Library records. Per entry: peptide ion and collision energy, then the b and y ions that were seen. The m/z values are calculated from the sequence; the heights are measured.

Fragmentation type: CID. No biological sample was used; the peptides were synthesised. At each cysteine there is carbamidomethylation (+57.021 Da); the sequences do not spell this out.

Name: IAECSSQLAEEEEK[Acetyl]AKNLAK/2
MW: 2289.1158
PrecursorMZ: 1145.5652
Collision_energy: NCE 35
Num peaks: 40
445.277 16 y4
474.202 3 b4
561.234 1 b5
573.372 11 y5
601.325 1 y10++
644.409 22 y6
648.266 2 b6
665.846 4 y11++
701.365 1 y12++
757.907 11 y13++
776.324 17 b7
814.515 28 y7
821.936 2 y14++
859.383 1 b15++
865.452 14 y15++
889.408 25 b8
908.968 14 y16++
923.430 1 b16++
943.557 35 y8
960.445 17 b9
980.452 20 b17++
988.983 39 y17++
1036.994 25 b18++
1053.505 36 y18++
1072.600 49 y9
1089.488 31 b10
1201.642 57 y10
1218.531 8 b11
1330.685 68 y11
1347.573 7 b12
1401.722 100 y12
1476.616 8 b13
1514.806 50 y13
1642.865 13 y14
1646.721 6 b14
1717.759 10 b15
1729.897 13 y15
1816.929 8 y16
1845.854 6 b16
1959.896 6 b17

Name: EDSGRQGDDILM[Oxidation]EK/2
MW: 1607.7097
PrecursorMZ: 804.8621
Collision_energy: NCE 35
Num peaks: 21
423.191 7 y3
536.275 7 y4
537.228 5 b10++
545.231 7 b5
639.311 5 y11++
649.359 28 y5
667.288 2 b12++
673.290 5 b6
682.827 100 y12++
730.311 7 b7
731.809 19 b13++
740.341 40 y13++
764.386 51 y6
845.338 28 b8
936.434 5 y8
960.365 35 b9
1064.493 2 y9
1073.449 7 b10
1186.533 14 b11
1333.569 5 b12
1462.611 5 b13

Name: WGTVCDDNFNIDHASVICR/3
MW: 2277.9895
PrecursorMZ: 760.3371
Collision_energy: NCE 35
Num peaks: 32
244.108 1 b2
335.150 1 y2
345.156 6 b3
421.719 5 y7++
444.224 2 b4
448.234 3 y3
479.232 3 y8++
535.774 2 y9++
547.302 3 y4
592.796 4 y10++
604.255 1 b5
634.334 8 y5
666.330 7 y11++
705.371 6 y6
719.282 4 b6
723.351 13 y12++
780.865 16 y13++
823.339 2 b14++
834.309 2 b7
838.378 27 y14++
842.430 4 y7
916.389 2 b16++
918.394 100 y15++
957.457 6 y8
967.928 37 y16++
972.931 2 b17++
1018.452 25 y17++
1046.962 23 y18++
1052.946 2 b18++
1070.541 1 y9
1095.420 1 b9
1437.574 1 b12

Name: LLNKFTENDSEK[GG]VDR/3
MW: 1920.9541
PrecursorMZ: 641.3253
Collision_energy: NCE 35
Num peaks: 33
227.175 6 b2
290.146 9 y2
316.180 4 y4++
341.218 4 b3
380.701 2 y5++
389.214 20 y3
424.217 16 y6++
469.313 5 b4
481.731 5 y7++
538.752 14 y8++
581.791 5 b10++
603.273 50 y9++
616.382 11 b5
631.352 31 y4
646.312 1 b11++
653.797 4 y10++
717.429 6 b6
727.331 10 y11++
760.395 12 y5
767.381 10 b12++
791.379 11 y12++
816.915 6 b13++
846.472 10 b7
847.427 16 y6
848.400 100 y13++
874.429 11 b14++
904.942 9 y14++
960.515 3 b8
962.454 6 y7
1075.542 6 b9
1076.497 6 y8
1162.574 2 b10
1291.616 2 b11

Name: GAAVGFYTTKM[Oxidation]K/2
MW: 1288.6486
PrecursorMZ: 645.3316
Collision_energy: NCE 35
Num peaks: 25
200.103 13 b3
294.148 11 y2
299.171 8 b4
356.193 4 b5
394.205 2 y6++
422.243 5 y3
467.739 5 y7++
496.250 33 y8++
503.261 7 b6
523.291 12 y4
545.784 50 y9++
572.279 2 b11++
581.302 40 y10++
616.821 5 y11++
624.339 26 y5
666.325 5 b7
767.372 4 b8
787.402 44 y6
868.420 4 b9
934.470 26 y7
991.492 100 y8
996.515 6 b10
1090.560 9 y9
1143.550 7 b11
1161.597 8 y10

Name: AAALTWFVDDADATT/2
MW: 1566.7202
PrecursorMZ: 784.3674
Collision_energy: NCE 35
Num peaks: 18
327.203 13 b4
407.177 7 y4
428.250 30 b5
593.241 10 y6
614.330 83 b6
708.268 77 y7
761.398 70 b7
807.337 53 y8
860.466 100 b8
954.405 100 y9
975.493 23 b9
1090.520 10 b10
1140.484 23 y10
1161.557 27 b11
1241.532 20 y11
1276.584 17 b12
1347.622 47 b13
1354.616 3 y12

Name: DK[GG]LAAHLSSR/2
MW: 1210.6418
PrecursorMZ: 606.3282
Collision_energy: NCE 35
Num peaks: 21
175.119 1 y1
262.151 4 y2
300.167 2 y5++
349.183 33 y3
358.172 17 b2
371.204 3 y7++
427.746 7 y8++
462.267 31 y4
471.256 29 b3
519.272 2 b9++
542.293 23 b4
548.815 100 y9++
599.326 48 y5
613.330 4 b5
670.363 60 y6
741.400 95 y7
750.389 18 b6
854.484 70 y8
863.473 22 b7
950.505 7 b8
1037.537 4 b9

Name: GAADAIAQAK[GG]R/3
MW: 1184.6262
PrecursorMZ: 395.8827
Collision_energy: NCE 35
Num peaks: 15
129.066 5 b2
200.103 2 b3
308.680 2 y4++
315.130 2 b4
344.198 6 y5++
386.167 2 b5
417.257 2 y2
436.259 8 y7++
488.294 4 y3
493.773 17 y8++
499.251 2 b6
529.291 100 y9++
570.288 2 b7
616.353 2 y4
687.390 3 y5